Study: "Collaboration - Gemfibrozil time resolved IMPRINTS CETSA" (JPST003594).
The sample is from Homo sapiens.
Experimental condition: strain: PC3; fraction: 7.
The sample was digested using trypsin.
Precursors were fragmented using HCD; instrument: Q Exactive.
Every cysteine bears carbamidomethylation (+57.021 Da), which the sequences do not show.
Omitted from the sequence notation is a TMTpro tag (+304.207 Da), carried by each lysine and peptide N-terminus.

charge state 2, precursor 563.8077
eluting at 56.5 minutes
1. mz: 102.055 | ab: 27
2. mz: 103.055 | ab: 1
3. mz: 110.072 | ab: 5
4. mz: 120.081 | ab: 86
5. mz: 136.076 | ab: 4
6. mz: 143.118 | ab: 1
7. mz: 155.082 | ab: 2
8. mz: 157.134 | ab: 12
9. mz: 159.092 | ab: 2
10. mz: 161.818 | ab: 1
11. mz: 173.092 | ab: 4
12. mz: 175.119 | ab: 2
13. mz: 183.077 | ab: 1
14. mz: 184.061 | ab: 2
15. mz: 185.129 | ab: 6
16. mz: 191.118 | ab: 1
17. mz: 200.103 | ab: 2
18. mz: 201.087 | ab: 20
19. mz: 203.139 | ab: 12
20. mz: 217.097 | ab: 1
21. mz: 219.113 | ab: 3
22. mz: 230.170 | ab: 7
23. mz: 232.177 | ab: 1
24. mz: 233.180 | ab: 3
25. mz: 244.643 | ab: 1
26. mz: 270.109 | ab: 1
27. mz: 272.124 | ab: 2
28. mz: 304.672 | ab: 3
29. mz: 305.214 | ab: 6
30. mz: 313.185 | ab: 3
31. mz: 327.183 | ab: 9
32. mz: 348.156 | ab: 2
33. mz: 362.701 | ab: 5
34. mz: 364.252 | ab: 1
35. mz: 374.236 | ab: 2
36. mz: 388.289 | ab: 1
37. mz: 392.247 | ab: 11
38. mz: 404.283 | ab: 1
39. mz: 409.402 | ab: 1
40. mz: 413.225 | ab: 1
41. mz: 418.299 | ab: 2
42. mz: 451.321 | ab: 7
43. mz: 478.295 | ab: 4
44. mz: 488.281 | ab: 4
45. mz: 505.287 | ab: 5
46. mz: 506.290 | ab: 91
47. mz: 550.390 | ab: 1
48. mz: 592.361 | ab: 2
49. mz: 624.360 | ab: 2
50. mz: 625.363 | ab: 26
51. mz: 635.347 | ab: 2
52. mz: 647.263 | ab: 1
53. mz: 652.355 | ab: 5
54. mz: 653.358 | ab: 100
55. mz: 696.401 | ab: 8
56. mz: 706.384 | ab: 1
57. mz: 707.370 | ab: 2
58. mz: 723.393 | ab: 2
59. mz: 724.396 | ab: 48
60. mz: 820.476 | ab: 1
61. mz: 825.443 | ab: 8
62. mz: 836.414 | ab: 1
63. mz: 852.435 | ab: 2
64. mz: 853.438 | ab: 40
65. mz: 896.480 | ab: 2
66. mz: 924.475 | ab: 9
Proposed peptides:
- SNFAEALA (confidence 0.99)
Elemental formula: C44[13C]7H80N10[15N]2O16 | Monoisotopic mass: 1125.5991 Da | Share of listed intensity explained: 83% | Backbone bonds with an ion: 6 of 7 | Source protein: Protein disulfide-isomerase (P4HB, P07237) | Protein's organism: Homo sapiens | Measured neutral mass: 1125.601 Da | Termini: one end was not made by the enzyme
Annotated peaks: 203.14 y2, 392.25 b1, 506.29 b2, 653.36 b3, 724.40 b4, 853.44 b5, 924.48 b6, 185.13 y2-H2O, 488.28 b2-H2O, 635.35 b3-H2O, 706.38 b4-H2O, 707.37 b4-NH3, 836.41 b5-NH3, 364.25 a1, 478.30 a2, 625.36 a3, 696.40 a4, 825.44 a5, 896.48 a6, 173.09 AE-CO internal, 183.08 AE-H2O internal, 191.12 FA-CO internal, 201.09 AE internal, 219.11 FA internal, 272.12 AEA internal, 348.16 FAE internal, 102.06 imm. E, 120.08 imm. F, 305.21 tag ion